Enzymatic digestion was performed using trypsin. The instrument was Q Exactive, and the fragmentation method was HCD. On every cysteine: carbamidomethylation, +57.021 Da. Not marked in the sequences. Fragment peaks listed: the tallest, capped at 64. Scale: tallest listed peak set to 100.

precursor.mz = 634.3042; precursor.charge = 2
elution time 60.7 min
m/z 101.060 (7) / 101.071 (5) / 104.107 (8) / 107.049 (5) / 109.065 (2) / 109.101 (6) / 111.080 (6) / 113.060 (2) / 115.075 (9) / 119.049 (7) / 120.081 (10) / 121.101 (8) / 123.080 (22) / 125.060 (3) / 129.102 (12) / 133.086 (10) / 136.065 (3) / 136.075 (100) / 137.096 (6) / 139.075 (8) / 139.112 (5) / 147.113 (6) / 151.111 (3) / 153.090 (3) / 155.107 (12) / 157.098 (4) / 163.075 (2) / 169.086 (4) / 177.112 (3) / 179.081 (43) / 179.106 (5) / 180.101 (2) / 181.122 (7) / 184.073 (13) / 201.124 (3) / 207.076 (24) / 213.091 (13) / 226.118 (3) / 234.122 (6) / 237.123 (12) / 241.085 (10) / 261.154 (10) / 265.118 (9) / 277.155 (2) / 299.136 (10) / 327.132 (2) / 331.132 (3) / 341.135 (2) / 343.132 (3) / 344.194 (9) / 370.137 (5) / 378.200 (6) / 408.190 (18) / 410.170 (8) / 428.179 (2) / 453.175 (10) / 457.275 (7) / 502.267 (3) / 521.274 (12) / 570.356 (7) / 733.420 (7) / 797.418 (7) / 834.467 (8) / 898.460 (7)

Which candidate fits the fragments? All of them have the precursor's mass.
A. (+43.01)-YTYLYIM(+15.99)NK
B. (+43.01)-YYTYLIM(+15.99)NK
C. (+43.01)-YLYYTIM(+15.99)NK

(+43.01)-YYTYLIM(+15.99)NK, listed as B. Ion types: b and y; matched: 6 for A, 8 for B and 5 for C.

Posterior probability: 90%
Fragment assignments: y1 (147.113); y2 (261.154); y3 (408.190); y4 (521.274); y6 (797.418); y7 (898.460); b1 (207.076); b2 (370.137); y1-H2O (129.102); y3-CH4SO (344.194); y4-CH4SO (457.275); y5-CH4SO (570.356); y6-CH4SO (733.420); y7-CH4SO (834.467); b3-H2O (453.175); a1 (179.081); internal YT-CO (237.123); internal YT (265.118); internal YL (277.155); internal TYL (378.200); internal YTY-H2O (410.170); internal YTY (428.179); imm(Y) (136.075)